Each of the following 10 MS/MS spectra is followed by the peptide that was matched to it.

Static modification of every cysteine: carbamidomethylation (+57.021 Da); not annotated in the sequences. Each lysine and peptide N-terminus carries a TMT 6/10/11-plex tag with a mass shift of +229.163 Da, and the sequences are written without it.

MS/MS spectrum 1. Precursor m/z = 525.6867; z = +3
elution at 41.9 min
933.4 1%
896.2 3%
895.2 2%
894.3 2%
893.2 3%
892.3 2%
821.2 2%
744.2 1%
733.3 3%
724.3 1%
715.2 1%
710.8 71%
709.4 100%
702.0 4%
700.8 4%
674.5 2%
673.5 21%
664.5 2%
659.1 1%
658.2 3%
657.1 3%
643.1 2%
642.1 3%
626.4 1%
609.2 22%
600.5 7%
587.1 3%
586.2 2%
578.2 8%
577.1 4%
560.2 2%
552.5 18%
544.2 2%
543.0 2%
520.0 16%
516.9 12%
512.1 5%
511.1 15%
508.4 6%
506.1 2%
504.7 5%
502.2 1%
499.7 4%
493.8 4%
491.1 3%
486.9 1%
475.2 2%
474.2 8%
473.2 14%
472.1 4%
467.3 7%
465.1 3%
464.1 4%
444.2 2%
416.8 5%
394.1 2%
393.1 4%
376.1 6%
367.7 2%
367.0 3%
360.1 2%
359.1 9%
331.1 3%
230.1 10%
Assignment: EIAVTVKK
Posterior probability: 0.99
PTMs: only the fixed ones; Bond coverage: 6 of 7; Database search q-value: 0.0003; Protein match: T-complex protein 1 subunit eta (Cct7, P80313); Stretches of unproven order: T5-V6
Matched peaks: a1 = 331.1 | b1 = 359.1 | b1 M+1 = 360.1 | y1 = 376.1 | y4(2+) = 467.3 | b2 = 472.1 | y5(2+) = 516.9 | y6(2+) = 552.5 | y7(2+) = 609.2 | y2 = 733.3

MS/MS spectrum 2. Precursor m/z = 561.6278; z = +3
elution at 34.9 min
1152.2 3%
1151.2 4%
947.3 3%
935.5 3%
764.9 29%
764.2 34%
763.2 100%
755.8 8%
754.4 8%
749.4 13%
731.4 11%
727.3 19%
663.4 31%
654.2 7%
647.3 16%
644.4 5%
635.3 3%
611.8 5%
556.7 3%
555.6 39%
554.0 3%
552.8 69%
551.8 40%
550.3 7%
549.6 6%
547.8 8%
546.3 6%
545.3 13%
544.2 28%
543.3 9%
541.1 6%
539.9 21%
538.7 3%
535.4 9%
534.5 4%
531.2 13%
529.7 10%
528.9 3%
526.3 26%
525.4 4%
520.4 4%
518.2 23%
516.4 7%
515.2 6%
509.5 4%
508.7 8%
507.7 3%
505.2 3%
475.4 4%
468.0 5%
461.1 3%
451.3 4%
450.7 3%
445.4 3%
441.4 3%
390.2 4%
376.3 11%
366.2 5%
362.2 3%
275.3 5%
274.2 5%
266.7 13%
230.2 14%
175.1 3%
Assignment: CASSNWSERK
Posterior probability: 0.99
PTMs: only the fixed ones; Bond coverage: 7 of 9; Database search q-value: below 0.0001; Stretches of unproven order: S7-E8
Matched peaks: y2(2+) = 266.7 | a1 = 362.2 | y1 = 376.3 | b1 = 390.2 | b2 = 461.1 | a3 = 520.4 | parent-H2O(3+) = 555.6 | y8(2+) = 611.8 | b4 = 635.3 | y3-NH3 = 644.4 | y9(2+) = 647.3 | y4-NH3 or b5-H2O = 731.4 | b5 = 749.4 | b6 = 935.5

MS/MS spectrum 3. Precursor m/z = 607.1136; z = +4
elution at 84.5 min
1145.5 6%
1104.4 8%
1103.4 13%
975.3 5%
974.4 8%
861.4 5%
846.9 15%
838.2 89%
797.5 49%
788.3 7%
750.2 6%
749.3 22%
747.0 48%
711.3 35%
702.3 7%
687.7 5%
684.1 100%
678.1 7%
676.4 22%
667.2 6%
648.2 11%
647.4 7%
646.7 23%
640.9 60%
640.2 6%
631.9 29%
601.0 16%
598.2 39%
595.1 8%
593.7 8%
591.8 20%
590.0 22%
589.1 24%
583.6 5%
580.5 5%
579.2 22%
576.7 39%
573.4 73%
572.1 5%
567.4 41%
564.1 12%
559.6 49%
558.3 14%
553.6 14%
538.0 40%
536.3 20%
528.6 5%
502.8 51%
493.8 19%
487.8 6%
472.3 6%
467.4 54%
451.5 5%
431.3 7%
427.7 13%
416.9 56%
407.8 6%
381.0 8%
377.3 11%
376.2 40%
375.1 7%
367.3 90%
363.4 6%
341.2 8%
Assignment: TGLFTPDLAFEATVKK
Posterior probability: 0.99
PTMs: only the fixed ones; Bond coverage: 10 of 15; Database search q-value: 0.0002; Stretches of unproven order: T1-F4, P6-L8
Matched peaks: y2(2+) = 367.3 | y1 = 376.2 | y1 M+1 = 377.3 | y3(2+) = 416.9 | y4(2+) = 467.4 | y5(2+) = 502.8 | b8(2+) = 538.0 | y6(2+) = 567.4 | b9(2+) = 573.4 | y7(2+) = 640.9 | b10(2+) = 646.7 | b4 = 648.2 | y8(2+) = 676.4 | b11(2+) = 711.3 | b12(2+) = 747.0 | b5 = 749.3 | b5 M+1 = 750.2 | b13(2+) = 797.5 | b14(2+) = 846.9 | b9 = 1145.5

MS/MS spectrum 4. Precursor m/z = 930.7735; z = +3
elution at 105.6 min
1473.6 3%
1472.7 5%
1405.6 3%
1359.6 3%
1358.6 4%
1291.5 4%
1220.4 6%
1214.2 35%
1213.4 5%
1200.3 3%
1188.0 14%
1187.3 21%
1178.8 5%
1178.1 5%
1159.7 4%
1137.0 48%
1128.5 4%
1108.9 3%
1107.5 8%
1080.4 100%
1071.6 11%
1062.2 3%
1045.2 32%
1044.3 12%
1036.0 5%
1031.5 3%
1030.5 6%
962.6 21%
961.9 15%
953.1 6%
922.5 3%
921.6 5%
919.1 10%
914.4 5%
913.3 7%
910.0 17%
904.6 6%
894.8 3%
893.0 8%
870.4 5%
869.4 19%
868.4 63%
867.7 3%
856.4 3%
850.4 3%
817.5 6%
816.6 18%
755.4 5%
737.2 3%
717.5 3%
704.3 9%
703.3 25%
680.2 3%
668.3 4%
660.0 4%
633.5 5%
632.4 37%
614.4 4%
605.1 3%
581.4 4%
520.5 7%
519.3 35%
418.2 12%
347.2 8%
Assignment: STYSSLPDDYNCQVDLALTADGR
Posterior probability: 0.99
PTMs: only the fixed ones; Bond coverage: 12 of 22; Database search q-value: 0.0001; Protein match: Large ribosomal subunit protein mL42 (Mrpl42, Q9CPV3); Stretches of unproven order: S1-Y3, P7-Y10, C12-Q13, V14-D15, T19-A20, D21-R23
Matched peaks: y3 = 347.2 | y4 or b2 = 418.2 | y5 = 519.3 | y5 M+1 = 520.5 | b3 = 581.4 | y6-H2O = 614.4 | y6 = 632.4 | y6 M+1 = 633.5 | y12(2+) = 660.0 | b4 = 668.3 | y7 = 703.3 | y7 M+1 = 704.3 | b5 = 755.4 | y8 = 816.6 | y8 M+1 = 817.5 | b6-H2O = 850.4 | b6 = 868.4 | b6 M+1 = 869.4 | y17(2+) = 961.9 | y10 = 1030.5 | y10 M+1 = 1031.5 | b16(2+) = 1044.3 | y19(2+) = 1062.2 | b17(2+) or b8 = 1080.4 | b18(2+) = 1137.0 | y21(2+) or b19(2+) = 1187.3 | b10 = 1358.6 | b10 M+1 = 1359.6 | b11 = 1472.7 | b11 M+1 = 1473.6

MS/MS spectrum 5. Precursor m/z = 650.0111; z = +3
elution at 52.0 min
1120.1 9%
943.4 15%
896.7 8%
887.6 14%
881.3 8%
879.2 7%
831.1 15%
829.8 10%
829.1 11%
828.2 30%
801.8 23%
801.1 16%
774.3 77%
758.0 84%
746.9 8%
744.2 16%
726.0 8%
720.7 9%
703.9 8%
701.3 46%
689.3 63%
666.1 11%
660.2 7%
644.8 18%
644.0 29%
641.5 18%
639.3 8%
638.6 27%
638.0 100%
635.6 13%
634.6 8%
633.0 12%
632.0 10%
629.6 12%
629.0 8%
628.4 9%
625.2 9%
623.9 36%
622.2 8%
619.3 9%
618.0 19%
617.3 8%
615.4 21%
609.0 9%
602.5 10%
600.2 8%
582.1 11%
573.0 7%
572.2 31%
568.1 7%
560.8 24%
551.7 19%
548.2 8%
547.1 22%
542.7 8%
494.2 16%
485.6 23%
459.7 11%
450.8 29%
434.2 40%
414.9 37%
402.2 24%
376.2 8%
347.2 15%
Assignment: LSNAESSSDPAILSTAR
Posterior probability: 0.99
PTMs: only the fixed ones; Bond coverage: 9 of 16; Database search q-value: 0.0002; Protein match: CST complex subunit STN1 (Stn1, Q8K2X3); Stretches of unproven order: L1-A4, P10-A11, T15-A16
Matched peaks: y3 = 347.2 | a2 = 402.2 | y8(2+) = 414.9 | y4 = 434.2 | b8-H2O(2+) = 494.2 | y5 = 547.1 | y5 M+1 = 548.2 | b9-H2O(2+) = 551.7 | b9(2+) = 560.8 | y12(2+) = 602.5 | b4 = 615.4 | parent-H2O(3+) = 644.0 | y6 = 660.2 | b12(2+) = 701.3 | b5 = 744.2 | b13(2+) = 758.0 | y8 = 828.2 | y8 M+1 = 829.1 | b16(2+) = 887.6 | y9 = 943.4

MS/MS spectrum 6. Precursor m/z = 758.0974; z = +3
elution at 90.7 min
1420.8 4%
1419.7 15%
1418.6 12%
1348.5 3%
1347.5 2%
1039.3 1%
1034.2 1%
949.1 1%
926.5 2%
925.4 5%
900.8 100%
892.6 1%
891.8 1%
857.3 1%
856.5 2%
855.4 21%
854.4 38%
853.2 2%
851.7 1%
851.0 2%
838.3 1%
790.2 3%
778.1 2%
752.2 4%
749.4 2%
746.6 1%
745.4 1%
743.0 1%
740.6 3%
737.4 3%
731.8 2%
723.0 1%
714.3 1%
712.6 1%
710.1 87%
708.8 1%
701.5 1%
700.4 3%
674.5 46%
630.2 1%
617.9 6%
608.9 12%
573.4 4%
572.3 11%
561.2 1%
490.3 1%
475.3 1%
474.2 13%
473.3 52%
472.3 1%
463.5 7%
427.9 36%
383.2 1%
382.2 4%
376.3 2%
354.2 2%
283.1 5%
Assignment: ITGECPFSLLAPGQVPK
Posterior probability: 0.99
PTMs: only the fixed ones; Bond coverage: 7 of 16; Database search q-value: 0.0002; Protein match: Guanylate cyclase soluble subunit alpha-1 (Gucy1a1, Q9ERL9); Stretches of unproven order: I1-C5, P6-L9, P12-G13, P16-K17
Matched peaks: y6(2+) = 427.9 | y2 = 473.3 | y2 M+1 = 474.2 | y3 = 572.3 | y3 M+1 = 573.4 | b9-H2O(2+) = 608.9 | b9(2+) = 617.9 | b10(2+) = 674.5 | y4 = 700.4 | y4 M+1 = 701.5 | b11(2+) = 710.1 | b12-H2O(2+) = 749.4 | parent-H2O(3+) = 752.2 | b5 = 790.2 | b14(2+) = 851.0 | y6 = 854.4 | y6 M+1 = 855.4 | b15(2+) = 900.8 | y7 = 925.4 | y7 M+1 = 926.5 | b10 = 1347.5 | b11 = 1418.6

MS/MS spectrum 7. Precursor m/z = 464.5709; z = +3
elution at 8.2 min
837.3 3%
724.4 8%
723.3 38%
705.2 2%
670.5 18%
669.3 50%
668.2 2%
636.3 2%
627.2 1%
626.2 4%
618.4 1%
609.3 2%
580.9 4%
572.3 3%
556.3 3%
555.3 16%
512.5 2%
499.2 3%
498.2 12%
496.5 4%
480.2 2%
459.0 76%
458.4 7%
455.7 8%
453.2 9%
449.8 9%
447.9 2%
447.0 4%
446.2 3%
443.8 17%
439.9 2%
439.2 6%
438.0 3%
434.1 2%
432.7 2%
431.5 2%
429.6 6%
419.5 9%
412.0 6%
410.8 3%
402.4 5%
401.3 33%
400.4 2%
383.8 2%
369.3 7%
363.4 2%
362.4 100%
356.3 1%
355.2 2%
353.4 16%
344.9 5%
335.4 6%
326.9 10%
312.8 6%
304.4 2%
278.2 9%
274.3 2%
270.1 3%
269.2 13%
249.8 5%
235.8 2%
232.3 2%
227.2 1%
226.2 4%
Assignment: GNPGNPQEHGR
Posterior probability: 0.99
PTMs: only the fixed ones; Bond coverage: 5 of 10; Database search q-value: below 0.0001; Protein match: Serine/threonine-protein kinase Nek3 (Nek3, Q99K72); Stretches of unproven order: G1-N2, P3-G4, Q7-H9, G10-R11
Matched peaks: b4(2+) = 278.2 | y6-H2O(2+) = 353.4 | y6(2+) = 362.4 | b2 = 401.3 | b2 M+1 = 402.4 | y7(2+) = 419.5 | y4 or b3 = 498.2 | b4 = 555.3 | b4 M+1 = 556.3 | b9(2+) = 580.9 | y5 = 626.2 | y5 M+1 = 627.2 | b5 = 669.3 | b5 M+1 = 670.5 | y6 = 723.3 | y6 M+1 = 724.4 | y7 = 837.3

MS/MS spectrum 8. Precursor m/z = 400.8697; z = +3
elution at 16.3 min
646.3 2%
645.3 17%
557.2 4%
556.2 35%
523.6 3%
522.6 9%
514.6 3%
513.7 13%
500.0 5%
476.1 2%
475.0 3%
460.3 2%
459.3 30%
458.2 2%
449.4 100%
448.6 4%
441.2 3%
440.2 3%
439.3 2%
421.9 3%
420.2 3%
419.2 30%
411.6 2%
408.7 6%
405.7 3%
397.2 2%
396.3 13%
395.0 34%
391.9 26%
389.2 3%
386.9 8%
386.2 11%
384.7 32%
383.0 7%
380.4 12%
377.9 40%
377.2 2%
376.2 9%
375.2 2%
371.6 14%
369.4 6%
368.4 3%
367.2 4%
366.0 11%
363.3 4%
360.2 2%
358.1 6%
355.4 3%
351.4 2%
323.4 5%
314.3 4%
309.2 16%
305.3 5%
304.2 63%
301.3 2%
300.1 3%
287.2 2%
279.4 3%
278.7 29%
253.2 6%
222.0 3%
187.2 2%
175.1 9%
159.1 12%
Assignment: QTWHDER
Posterior probability: 0.99
PTMs: only the fixed ones; Bond coverage: 6 of 6; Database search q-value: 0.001; Protein match: Gamma-aminobutyric acid receptor subunit alpha-3 (Gabra3, P26049); Stretches of unproven order: none
Matched peaks: W immonium = 159.1 | y1 = 175.1 | y4(2+) = 278.7 | y2 = 304.2 | b1 = 358.1 | y5(2+) = 371.6 | b4(2+) = 391.9 | parent-H2O(3+) = 395.0 | y3 = 419.2 | y3 M+1 = 420.2 | b5(2+) = 449.4 | b2 = 459.3 | b2 M+1 = 460.3 | b6(2+) = 513.7 | y4 = 556.2 | y4 M+1 = 557.2 | b3 = 645.3 | b3 M+1 = 646.3

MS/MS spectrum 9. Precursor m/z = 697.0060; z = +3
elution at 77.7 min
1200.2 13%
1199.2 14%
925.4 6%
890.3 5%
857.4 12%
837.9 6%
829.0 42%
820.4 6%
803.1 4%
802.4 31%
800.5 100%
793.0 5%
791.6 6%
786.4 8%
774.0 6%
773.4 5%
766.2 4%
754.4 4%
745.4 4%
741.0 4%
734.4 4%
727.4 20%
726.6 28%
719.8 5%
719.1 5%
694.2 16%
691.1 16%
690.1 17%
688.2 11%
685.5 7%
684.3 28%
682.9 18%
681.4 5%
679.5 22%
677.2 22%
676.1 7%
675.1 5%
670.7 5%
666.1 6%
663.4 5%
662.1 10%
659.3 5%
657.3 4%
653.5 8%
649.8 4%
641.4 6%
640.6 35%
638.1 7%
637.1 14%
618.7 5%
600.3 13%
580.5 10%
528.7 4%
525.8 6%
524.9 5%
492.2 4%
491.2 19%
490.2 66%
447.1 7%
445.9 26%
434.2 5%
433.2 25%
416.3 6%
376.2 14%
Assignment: WGGFSCDCPVGFGGK
Posterior probability: 0.99
PTMs: only the fixed ones; Bond coverage: 8 of 14; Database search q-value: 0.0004; Protein match: Cadherin EGF LAG seven-pass G-type receptor 3 (Celsr3, Q91ZI0); Stretches of unproven order: W1-F4, S5-D7, P9-V10
Matched peaks: y1 = 376.2 | y2 = 433.2 | y2 M+1 = 434.2 | y7(2+) = 445.9 | y3 = 490.2 | y3 M+1 = 491.2 | y8(2+) = 525.8 | b8(2+) = 600.3 | y4 = 637.1 | y4 M+1 = 638.1 | b4 = 677.2 | y5 = 694.2 | b11(2+) = 726.6 | b12(2+) = 800.5 | b13(2+) = 829.0 | b14(2+) = 857.4 | y7 = 890.3 | b8 = 1199.2 | b8 M+1 = 1200.2

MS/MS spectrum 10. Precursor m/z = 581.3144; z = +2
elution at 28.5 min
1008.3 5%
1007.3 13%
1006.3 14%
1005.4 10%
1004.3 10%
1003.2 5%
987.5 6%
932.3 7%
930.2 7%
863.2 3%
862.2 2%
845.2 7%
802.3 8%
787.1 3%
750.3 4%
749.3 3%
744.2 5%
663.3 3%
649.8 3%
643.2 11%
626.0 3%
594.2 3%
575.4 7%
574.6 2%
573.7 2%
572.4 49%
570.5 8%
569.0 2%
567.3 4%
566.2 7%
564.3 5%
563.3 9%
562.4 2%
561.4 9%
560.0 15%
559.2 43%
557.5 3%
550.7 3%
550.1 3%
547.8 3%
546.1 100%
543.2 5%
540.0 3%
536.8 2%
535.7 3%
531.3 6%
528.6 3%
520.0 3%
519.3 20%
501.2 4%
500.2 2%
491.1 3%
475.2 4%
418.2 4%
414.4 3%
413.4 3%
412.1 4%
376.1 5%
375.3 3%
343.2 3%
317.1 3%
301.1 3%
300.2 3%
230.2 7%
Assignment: STTPWQGR
Posterior probability: 0.99
PTMs: only the fixed ones; Bond coverage: 6 of 7; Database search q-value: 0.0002; Protein match: Probable RNA-binding protein 19 (Rbm19, Q8R3C6); Stretches of unproven order: Q6-G7
Matched peaks: b1 = 317.1 | b2 = 418.2 | b3-H2O = 501.2 | b3 = 519.3 | y4 = 546.1 | parent-H2O(2+) = 572.4 | y5 = 643.2 | y6 = 744.2 | b5 = 802.3 | b7 = 987.5

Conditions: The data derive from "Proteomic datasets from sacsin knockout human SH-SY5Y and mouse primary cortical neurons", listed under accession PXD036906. The origin of the sample is Mus musculus. enzyme=trypsin. MS/MS fragmentation: CID. Low-resolution MS/MS; allow 0.5 m/z on fragment masses.